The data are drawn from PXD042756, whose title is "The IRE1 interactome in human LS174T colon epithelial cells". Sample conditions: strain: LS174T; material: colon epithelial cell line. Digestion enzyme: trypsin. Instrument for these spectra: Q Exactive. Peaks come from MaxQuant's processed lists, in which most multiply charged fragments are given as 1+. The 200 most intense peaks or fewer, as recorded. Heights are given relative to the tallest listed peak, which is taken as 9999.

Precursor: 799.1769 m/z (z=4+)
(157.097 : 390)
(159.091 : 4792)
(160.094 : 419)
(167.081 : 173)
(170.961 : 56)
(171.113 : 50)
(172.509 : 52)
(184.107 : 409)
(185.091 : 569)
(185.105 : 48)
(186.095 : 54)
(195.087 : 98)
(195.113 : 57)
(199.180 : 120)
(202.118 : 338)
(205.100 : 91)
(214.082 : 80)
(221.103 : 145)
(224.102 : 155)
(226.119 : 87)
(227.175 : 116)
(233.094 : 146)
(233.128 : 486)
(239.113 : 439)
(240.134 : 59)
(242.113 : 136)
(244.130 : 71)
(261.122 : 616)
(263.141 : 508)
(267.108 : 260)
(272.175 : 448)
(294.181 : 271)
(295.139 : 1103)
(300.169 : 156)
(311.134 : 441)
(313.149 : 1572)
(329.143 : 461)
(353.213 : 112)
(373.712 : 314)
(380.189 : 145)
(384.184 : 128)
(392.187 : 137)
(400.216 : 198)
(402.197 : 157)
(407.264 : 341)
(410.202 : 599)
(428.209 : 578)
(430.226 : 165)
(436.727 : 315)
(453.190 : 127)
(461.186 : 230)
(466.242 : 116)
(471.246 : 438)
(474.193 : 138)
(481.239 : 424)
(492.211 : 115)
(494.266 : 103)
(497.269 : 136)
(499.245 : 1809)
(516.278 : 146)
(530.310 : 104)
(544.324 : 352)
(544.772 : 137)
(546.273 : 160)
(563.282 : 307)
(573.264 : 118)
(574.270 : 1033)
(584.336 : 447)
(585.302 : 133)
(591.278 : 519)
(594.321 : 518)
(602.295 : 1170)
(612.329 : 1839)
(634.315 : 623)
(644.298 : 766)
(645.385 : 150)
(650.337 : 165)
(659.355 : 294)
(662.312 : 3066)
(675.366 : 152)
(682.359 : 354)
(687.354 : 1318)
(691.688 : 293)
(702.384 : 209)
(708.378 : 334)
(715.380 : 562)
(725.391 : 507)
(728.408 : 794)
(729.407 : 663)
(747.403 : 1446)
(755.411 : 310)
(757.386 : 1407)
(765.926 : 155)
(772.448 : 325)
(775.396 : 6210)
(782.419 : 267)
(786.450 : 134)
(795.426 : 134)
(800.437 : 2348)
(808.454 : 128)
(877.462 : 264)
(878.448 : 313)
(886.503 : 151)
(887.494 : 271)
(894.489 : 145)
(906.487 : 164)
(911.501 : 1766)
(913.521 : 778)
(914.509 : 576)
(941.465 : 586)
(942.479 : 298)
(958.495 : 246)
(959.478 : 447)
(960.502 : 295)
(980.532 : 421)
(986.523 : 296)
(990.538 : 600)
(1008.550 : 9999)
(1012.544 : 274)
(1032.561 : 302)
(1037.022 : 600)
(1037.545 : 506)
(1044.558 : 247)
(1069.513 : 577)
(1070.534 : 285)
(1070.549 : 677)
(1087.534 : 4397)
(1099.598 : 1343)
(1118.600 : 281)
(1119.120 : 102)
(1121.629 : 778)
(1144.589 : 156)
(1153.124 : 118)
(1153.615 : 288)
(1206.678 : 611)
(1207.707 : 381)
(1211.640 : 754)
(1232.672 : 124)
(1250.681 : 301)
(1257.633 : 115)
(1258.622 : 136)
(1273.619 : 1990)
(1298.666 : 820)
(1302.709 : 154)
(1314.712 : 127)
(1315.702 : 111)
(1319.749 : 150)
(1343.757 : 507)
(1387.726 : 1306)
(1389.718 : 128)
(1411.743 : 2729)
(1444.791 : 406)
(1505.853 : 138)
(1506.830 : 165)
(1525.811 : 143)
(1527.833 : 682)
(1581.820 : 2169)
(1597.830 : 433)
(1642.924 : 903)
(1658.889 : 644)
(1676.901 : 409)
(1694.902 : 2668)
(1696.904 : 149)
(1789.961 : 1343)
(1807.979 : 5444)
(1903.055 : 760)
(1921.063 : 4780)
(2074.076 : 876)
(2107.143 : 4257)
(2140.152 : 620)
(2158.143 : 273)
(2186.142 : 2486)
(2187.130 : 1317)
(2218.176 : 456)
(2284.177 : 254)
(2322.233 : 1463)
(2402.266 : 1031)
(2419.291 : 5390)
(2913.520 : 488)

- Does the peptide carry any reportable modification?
  No modifications to list.

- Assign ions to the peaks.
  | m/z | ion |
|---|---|
| 263.141 | y2+ +ML |
| 602.295 | y5+ +HTT |
| 715.380 | y6+ +L |
| 911.501 | y8+ +PV |
| 1008.550 | y9+ +P |
| 1121.629 | y10+ +L |
| 1250.681 | y11+ +E |
| 1387.726 | y12+ +H |
| 1581.820 | y14+ +GH |
| 1694.902 | y15+ +I |
| 1807.979 | y16+ +L |
| 1921.063 | y17+ +L |
| 2107.143 | y18+ +W |
| 2322.233 | y20+ +SQ |
| 2419.291 | y21+ +P |
| 261.122 | b2+ +YP |
| 492.211 | b5+ +SGS |
| 591.278 | b6+ +V |
| 662.312 | b7+ +A |
| 775.396 | b8+ +L |
| 959.478 | b10+ +PS |
| 1087.534 | b11+ +Q |
| 1273.619 | b12+ +W |
| 1037.022 | b19++ |
| 691.688 | b19+++ |
| 2186.142 | b20+ +L |
| 990.538 | y9-H2O+ |
| 1232.672 | y11-H2O+ |
| 1676.901 | y15-H2O+ |
| 1789.961 | y16-H2O+ |
| 1903.055 | y17-H2O+ |
| 2218.176 | y19-NH3+ |
| 2402.266 | y21-NH3+ |
| 474.193 | b5-H2O+ |
| 573.264 | b6-H2O+ |
| 644.298 | b7-H2O+ |
| 757.386 | b8-H2O+ |
| 941.465 | b10-H2O+ |
| 1069.513 | b11-H2O+ |
| 2913.520 | b27-H2O+ |
| 233.128 | a2+ |
| 563.282 | a6+ |
| 634.315 | a7+ |
| 747.403 | a8+ |
| 2158.143 | a20+ |
| 157.097 | internal PS-CO |
| 167.081 | internal PS-H2O |
| 171.113 | internal VA |
| 185.091 | internal PS |
| 195.087 | internal GH |
| 195.113 | internal PP |
| 199.180 | internal LL-CO |
| 205.100 | internal TM-CO |
| 221.103 | internal HT-H2O |
| 224.102 | internal PSG-H2O |
| 226.119 | internal GSV-H2O |
| 227.175 | internal LL |
| 233.094 | internal TM |
| 239.113 | internal HT |
| 242.113 | internal PSG |
| 244.130 | internal GSV |
| 267.108 | internal HE |
| 272.175 | internal WL-CO |
| 294.181 | internal PPV |
| 295.139 | internal PSQ-H2O |
| 300.169 | internal WL |
| 313.149 | internal PSQ |
| 329.143 | internal PSGS |
| 380.189 | internal HEL |
| 407.264 | internal LPPV |
| 428.209 | internal PSGSV |
| 461.186 | internal GHHE |
| 499.245 | internal PSGSVA |
| 544.324 | internal PPVLH |
| 725.391 | internal PSQWLL |
| 159.091 | Imm-W |
| 160.094 | Imm-W M+1 |
| 186.095 | internal PS M+1 |
| 2187.130 | b20+ M+1 |

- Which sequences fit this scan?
  YPSGSVALPSQWLLIGHHELPPVLHTTML
Match confidence: 0.98

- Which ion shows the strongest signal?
  m/z 1008.550 is y9+: the last 9 residues (PPVLHTTML), charge 1+.

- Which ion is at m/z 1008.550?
  The ion y9+ gives the peak at m/z 1008.550; it corresponds to the last 9 residues (PPVLHTTML), charge 1+.